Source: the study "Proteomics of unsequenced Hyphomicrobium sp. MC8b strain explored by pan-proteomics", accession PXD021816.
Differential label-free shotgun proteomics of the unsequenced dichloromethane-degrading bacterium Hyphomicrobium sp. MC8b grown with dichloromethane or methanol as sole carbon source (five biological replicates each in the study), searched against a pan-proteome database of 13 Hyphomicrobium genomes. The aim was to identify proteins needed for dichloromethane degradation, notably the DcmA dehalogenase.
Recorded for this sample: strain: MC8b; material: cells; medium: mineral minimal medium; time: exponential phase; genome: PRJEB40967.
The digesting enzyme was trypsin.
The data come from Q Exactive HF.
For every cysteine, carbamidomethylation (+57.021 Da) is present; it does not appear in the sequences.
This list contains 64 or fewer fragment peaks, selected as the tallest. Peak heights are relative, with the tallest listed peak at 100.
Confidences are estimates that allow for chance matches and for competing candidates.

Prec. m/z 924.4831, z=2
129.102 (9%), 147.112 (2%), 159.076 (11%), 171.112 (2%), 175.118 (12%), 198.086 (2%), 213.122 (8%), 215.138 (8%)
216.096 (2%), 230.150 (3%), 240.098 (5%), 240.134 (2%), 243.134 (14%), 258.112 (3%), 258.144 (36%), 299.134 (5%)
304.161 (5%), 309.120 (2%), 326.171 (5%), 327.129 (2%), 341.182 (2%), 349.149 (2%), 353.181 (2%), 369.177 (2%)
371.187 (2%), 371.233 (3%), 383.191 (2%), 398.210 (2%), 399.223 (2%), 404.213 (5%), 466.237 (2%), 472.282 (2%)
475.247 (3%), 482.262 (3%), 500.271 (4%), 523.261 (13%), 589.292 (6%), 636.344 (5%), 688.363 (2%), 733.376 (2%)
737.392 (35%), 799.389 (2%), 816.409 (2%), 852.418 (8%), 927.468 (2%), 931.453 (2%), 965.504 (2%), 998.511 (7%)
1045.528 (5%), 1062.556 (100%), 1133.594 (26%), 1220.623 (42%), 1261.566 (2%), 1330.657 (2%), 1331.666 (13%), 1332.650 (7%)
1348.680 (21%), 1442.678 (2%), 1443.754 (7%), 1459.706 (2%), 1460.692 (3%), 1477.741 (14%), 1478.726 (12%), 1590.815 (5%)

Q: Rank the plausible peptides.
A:
1. TGVLEQSAPLDTIGGYAR (0.99)

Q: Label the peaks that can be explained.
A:
175.12	y1+ +R
466.24	y4+ +GYA
523.26	y5+ +G
636.34	y6+ +I
737.39	y7+ +T
852.42	y8+ +D
965.50	y9+ +L
1062.56	y10+ +P
1133.59	y11+ +A
1220.62	y12+ +S
1348.68	y13+ +Q
1590.82	y15+ +LE
159.08	b2+ +TG
258.14	b3+ +V
500.27	b5+ +LE
1045.53	y10-NH3+
1331.67	y13-NH3+
1459.71	y14-H2O+
1460.69	y14-NH3+
240.13	b3-H2O+
482.26	b5-H2O+
230.15	a3+
171.11	IG internal
198.09	QS-H2O internal
215.14	TI internal
216.10	QS internal
243.13	LE internal
326.17	PLD internal
349.15	GGYA internal
399.22	GVLE internal

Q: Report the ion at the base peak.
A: m/z 1062.556: y10+, the last 10 residues (PLDTIGGYAR), charge 1+.

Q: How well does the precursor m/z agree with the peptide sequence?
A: The error is +5.0 ppm relative to the theoretical m/z of 924.4785.

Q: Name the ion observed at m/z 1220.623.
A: The ion at m/z 1220.623 is y12+, corresponding to the last 12 residues (SAPLDTIGGYAR), charge 1+.